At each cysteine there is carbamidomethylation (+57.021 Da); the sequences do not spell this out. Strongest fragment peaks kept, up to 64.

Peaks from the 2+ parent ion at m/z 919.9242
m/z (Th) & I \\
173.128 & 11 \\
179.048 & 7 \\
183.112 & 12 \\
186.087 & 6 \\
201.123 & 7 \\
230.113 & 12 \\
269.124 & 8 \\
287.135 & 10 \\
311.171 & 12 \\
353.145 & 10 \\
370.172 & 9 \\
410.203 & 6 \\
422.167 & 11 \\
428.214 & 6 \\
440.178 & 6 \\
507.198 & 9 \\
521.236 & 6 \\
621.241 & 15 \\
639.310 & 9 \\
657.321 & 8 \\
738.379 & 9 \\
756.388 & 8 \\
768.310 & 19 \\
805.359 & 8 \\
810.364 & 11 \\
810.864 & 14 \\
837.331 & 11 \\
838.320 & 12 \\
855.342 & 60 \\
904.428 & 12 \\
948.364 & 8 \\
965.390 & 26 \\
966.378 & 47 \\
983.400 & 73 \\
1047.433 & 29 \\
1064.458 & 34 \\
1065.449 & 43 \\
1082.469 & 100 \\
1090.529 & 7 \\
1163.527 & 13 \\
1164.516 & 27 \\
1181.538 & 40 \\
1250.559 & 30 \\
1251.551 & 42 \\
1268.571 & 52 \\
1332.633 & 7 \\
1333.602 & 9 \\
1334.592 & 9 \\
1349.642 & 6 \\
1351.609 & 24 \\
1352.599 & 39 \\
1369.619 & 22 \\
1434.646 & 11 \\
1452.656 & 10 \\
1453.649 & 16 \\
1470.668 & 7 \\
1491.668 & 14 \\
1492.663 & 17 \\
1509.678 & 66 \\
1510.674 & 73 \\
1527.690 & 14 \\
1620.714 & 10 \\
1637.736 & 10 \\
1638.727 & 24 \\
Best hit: unknown
Measured neutral mass: 1837.834 Da

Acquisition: Taxon: Homo sapiens. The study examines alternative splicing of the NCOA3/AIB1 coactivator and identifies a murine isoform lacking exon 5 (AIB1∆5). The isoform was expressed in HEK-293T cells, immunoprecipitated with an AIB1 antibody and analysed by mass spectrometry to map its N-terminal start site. Experimental condition: strain: HEK-293T; material: cells; genotype: transient overexpression of murine AIB1 exon 5 skipped isoform (AIB1∆5); time: 24 h after transfection; treatment: pull-down with anti-AIB1 antibody; extract: AIB1 immunoprecipitate. Enzymatic digestion was performed using trypsin. The fragmentation method was HCD, and the measurements were made on Orbitrap Fusion Lumos.